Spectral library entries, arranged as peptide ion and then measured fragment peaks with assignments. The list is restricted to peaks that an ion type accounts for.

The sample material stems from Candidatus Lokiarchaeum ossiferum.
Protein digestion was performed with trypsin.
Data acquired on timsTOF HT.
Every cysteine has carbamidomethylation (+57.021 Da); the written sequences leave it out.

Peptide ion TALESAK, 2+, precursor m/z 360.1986
* 218.147 / 5 (y2+)
* 243.133 / 7 (int. LE)
* 287.166 / 4 (y3-H2O+)
* 305.178 / 29 (y3+)
* 330.164 / 4 (int. LES)
* 416.213 / 25 (y4-H2O+)
* 434.225 / 31 (y4+)
* 529.301 / 3 (y5-H2O+)
* 547.308 / 100 (y5+)
* 618.344 / 56 (y6+)
Match probability: 99%

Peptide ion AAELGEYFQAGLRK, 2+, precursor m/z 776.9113
* 272.124 / 23 (b3+)
* 303.209 / 57 (y2+)
* 442.228 / 19 (b5+)
* 473.315 / 33 (y4+)
* 544.353 / 59 (y5+)
* 584.818 / 17 (y10++)
* 641.353 / 49 (y11++)
* 655.394 / 17 (y6-NH3+)
* 672.411 / 56 (y6+)
* 703.850 / 16 (b13++)
* 704.356 / 22 (b13++ iso1)
* 705.875 / 38 (y12++)
* 706.377 / 46 (y12++ iso1)
* 734.330 / 25 (b7+)
* 819.487 / 75 (y7+)
* 881.405 / 31 (b8+)
* 982.546 / 100 (y8+)
* 1111.589 / 21 (y9+)
* 1168.616 / 91 (y10+)
* 1281.694 / 24 (y11+)
Match probability: 99%